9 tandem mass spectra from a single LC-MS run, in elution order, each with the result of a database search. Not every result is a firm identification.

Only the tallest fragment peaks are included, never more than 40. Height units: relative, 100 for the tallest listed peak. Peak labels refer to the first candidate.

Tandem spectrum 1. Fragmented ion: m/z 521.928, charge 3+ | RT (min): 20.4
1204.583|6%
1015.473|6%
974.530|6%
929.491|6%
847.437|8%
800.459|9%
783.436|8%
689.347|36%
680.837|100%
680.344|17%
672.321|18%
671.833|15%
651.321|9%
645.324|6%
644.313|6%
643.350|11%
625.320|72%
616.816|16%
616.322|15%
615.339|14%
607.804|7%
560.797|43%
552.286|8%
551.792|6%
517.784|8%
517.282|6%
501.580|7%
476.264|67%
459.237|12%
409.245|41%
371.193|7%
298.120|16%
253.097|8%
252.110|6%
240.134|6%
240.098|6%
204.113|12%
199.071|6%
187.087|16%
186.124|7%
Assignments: {"476.264": "y4", "409.245": "y6(2+) +K(cam)R", "517.282": "y8(2+) +SE", "560.797": "y9(2+) +S", "625.320": "y10(2+) +E", "689.347": "y11(2+) +Q", "459.237": "y4-17", "615.339": "y5-17", "800.459": "y6-17", "929.491": "y7-17", "551.792": "y9-18(2+)", "552.286": "y9-17(2+)", "616.322": "y10-18(2+)", "680.344": "y11-18(2+)", "680.837": "y11-17(2+)", "298.120": "b2-17", "517.784": "y8(2+) isotope"}
Top candidate: WQESSEK(cam)RPGFR
Probability: 75%

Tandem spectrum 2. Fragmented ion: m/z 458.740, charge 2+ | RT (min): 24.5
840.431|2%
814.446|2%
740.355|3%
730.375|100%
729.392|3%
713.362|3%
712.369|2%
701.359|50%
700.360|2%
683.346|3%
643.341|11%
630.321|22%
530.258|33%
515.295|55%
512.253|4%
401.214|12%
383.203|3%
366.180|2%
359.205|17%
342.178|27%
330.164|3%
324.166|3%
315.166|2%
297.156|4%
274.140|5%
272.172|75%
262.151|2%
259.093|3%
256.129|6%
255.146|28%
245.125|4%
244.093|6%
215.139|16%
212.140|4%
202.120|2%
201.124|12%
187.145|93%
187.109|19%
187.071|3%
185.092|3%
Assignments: {"272.172": "y2 +PR", "401.214": "y3 +E", "530.258": "y4 +Q(deam)", "643.341": "y5 +L", "730.375": "y6 +S", "187.109": "b2 +SV", "274.140": "b3 +S", "255.146": "y2-17", "383.203": "y3-18", "512.253": "y4-18", "712.369": "y6-18", "256.129": "b3-18", "201.124": "int SL", "259.093": "int Q(deam)E", "330.164": "int SLQ(deam)"}
Top candidate: SVSLQ(deam)EPR
Probability: 99%
Species: Homo sapiens
Order not fixed by the main ion series: S1-V2, P7-R8

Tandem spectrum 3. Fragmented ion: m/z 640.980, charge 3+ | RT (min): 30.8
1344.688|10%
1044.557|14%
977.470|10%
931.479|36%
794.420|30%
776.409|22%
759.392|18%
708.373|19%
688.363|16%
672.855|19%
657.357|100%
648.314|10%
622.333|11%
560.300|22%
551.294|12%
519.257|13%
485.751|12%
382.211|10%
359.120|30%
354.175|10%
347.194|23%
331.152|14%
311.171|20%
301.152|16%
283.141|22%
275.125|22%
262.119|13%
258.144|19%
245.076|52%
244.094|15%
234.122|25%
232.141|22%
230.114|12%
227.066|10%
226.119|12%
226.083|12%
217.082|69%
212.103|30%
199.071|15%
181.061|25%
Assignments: {"347.194": "y3 +AEK", "560.300": "y5 +NV", "657.357": "y6 +P", "794.420": "y7 +H", "931.479": "y8 +H", "1044.557": "y9 +I", "1344.688": "y13", "672.855": "y13(2+)", "708.373": "y14(2+) +A", "244.094": "b2 +DQ", "359.120": "b3 +N(deam)", "258.144": "y2-18", "776.409": "y7-18", "226.083": "b2-18", "227.066": "b2-17", "212.103": "int PN", "230.114": "int GAT", "275.125": "int HH", "301.152": "int AGAT", "311.171": "int PNV", "382.211": "int PNVA"}
Top candidate: DQN(deam)FAGATAIHHPNVAEK
Probability: 85%
Also possible: DQ(deam)NFAGATAIHHPNVAEK 15%
Species: Lysobacter enzymogenes
Order not fixed by the main ion series: D1-Q2, G6-A9, N14-V15, A16-K18

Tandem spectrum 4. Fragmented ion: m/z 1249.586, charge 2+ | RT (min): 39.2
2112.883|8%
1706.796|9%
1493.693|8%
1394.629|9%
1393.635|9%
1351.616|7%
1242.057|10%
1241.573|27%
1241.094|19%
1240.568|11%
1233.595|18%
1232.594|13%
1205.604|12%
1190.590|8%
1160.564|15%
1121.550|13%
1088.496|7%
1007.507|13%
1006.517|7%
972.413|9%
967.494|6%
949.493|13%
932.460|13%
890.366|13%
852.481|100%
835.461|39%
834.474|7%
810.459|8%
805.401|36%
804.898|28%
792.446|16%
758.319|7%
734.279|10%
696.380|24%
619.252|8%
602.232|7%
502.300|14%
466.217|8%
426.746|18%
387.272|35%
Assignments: {"387.272": "y3 +VIR", "502.300": "y4 +D", "852.481": "y7 +GHR", "967.494": "y8 +N(deam)", "804.898": "y14(2+)", "890.366": "b9", "1088.496": "b11 +VV", "834.474": "y7-18", "835.461": "y7-17", "949.493": "y8-18", "1006.517": "y9-18", "1007.507": "y9-17", "1232.594": "y11-18", "1233.595": "y11-17", "1393.635": "y12-17", "1706.796": "y15-17", "758.319": "b8-17", "972.413": "b10-17", "1240.568": "precursor-18(2+)", "466.217": "int N(deam)GHR", "805.401": "y14(2+) isotope", "1394.629": "y12-17 isotope"}
Top candidate: GVSGSC(cam)NIDVVC(cam)PEGN(deam)GHRDVIR
Probability: 90%
Species: Lysobacter enzymogenes
Order not fixed by the main ion series: G1-D9, C12-G15, G17-R19, V21-R23

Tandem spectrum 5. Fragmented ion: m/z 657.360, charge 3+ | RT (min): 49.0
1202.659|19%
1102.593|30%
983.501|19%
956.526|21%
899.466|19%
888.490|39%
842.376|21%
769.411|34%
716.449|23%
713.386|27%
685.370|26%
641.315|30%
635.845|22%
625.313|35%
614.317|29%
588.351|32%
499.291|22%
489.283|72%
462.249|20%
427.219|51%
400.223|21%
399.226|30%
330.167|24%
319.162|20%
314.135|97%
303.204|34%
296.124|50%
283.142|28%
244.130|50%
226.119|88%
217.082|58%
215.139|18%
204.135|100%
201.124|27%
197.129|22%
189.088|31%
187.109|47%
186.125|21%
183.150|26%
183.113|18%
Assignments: none made
Top candidate: none found

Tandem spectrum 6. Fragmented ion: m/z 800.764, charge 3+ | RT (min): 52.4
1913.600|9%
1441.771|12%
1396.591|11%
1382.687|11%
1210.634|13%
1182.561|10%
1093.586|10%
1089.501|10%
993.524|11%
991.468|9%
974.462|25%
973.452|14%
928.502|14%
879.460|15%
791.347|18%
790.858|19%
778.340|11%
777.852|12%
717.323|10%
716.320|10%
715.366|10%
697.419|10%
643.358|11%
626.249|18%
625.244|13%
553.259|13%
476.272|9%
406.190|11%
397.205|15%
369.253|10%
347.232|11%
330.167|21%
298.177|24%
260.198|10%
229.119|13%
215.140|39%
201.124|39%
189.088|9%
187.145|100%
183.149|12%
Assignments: {"260.198": "y2 +LK", "347.232": "y3 +S", "476.272": "y4 +E", "879.460": "y15(2+)", "993.524": "y17(2+) +EV", "1093.586": "y19(2+) +TV", "215.140": "b2 +TL", "643.358": "b6", "715.366": "y6-18", "1210.634": "y10-18", "298.177": "b3-18", "187.145": "a2", "201.124": "int TV", "229.119": "int VE", "330.167": "int TVE"}
Top candidate: TLTVEVSVETIRNPQQEESLK
Probability: 60%
Also possible: TLTVEVSVETIRN(deam)PQQQESLK 5%; TLTVEVSVETIRNPQ(deam)QQESLK 5%

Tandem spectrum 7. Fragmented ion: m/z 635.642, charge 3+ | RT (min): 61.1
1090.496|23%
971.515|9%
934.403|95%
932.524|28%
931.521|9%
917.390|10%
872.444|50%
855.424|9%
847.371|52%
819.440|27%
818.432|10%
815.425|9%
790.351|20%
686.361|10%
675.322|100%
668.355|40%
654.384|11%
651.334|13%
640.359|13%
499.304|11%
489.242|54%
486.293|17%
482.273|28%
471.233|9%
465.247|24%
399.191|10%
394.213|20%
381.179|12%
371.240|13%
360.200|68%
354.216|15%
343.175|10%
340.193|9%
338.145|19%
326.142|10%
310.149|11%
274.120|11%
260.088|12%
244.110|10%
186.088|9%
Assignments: {"360.200": "y3 +GQR", "489.242": "y4 +E", "675.322": "y5 +W", "790.351": "y6 +D", "847.371": "y7 +G", "934.403": "y8 +S", "1090.496": "y10 +GV", "354.216": "b4", "482.273": "b5 +Q", "668.355": "b6 +W", "815.425": "b7 +F", "872.444": "b8 +G", "971.515": "b9 +V", "343.175": "y3-17", "471.233": "y4-18", "465.247": "b5-17", "651.334": "b6-17", "855.424": "b8-17", "640.359": "a6", "186.088": "int GQ", "260.088": "int SGD"}
Top candidate: (+26)-KGAAQWFGVSGDWEGQR
Probability: 80%

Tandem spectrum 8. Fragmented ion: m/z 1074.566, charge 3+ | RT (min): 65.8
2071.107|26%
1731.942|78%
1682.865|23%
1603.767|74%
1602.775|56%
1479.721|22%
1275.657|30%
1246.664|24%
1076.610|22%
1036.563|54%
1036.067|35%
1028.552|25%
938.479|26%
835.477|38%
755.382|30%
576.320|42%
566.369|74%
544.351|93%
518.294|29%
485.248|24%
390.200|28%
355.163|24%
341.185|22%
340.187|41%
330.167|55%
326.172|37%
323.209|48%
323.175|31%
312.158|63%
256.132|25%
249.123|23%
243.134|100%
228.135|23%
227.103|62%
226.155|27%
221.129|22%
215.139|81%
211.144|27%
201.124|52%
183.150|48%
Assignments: {"390.200": "y3 +NEK", "518.294": "y4 +K", "835.477": "y7 +GFL", "1076.610": "y9 +IQ", "1731.942": "y15", "2071.107": "y18 +PLE", "1036.067": "y18(2+)", "243.134": "b2 +LE", "330.167": "b3 +S", "1275.657": "y11-17", "312.158": "b3-18", "755.382": "b8-18", "215.139": "a2", "326.172": "int EPV", "340.187": "int EPL", "1036.563": "y18(2+) isotope"}
Top candidate: LESLSAATTFEPLEPVKDTDIQGFLKNEK picked at isotope +1
Probability: 90%
Species: Homo sapiens
Order not fixed by the main ion series: L1-E2, L4-E11, P12-E14, P15-D20, I21-Q22, G23-L25, N27-K29

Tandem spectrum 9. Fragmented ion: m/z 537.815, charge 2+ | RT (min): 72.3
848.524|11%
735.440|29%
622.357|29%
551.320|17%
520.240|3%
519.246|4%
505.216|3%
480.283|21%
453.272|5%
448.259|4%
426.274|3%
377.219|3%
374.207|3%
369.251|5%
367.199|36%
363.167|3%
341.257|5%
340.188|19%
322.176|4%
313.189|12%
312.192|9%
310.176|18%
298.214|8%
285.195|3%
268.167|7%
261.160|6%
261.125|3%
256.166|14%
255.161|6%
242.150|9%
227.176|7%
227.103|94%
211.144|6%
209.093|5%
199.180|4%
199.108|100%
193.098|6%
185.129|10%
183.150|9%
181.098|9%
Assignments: {"310.176": "y2 +YK", "367.199": "y3 +G", "480.283": "y4 +L", "551.320": "y5 +A", "622.357": "y6 +A", "735.440": "y7 +L", "848.524": "y8 +L", "227.103": "b2 +(+26)-EA", "340.188": "b3 +L", "453.272": "b4 +L", "209.093": "b2-18", "322.176": "b3-18", "199.108": "a2", "312.192": "a3", "185.129": "int AL", "199.180": "int LL-28", "227.176": "int LL", "242.150": "int ALG", "256.166": "int LAA", "298.214": "int ALL", "313.189": "int AALG", "369.251": "int ALLA"}
Top candidate: (+26)-EALLAALGYK
Probability: 90%
Species: Homo sapiens
Order not fixed by the main ion series: E1-A2, Y9-K10

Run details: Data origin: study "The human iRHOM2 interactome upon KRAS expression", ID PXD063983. Sample species: Homo sapiens. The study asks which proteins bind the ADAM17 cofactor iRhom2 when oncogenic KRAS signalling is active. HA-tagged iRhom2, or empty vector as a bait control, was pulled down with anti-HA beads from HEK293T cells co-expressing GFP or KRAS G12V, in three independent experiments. Conditions of this sample: material: cells (anti-HA immunoprecipitate); genotype: HA-iRhom2 wild type; treatment: KRAS G12V expression; medium: DMEM high glucose with 10% FBS; extract: anti-HA pull-down, on-bead tryptic digest. Proteins were digested with trypsin. Spectra were recorded on Q Exactive using HCD fragmentation.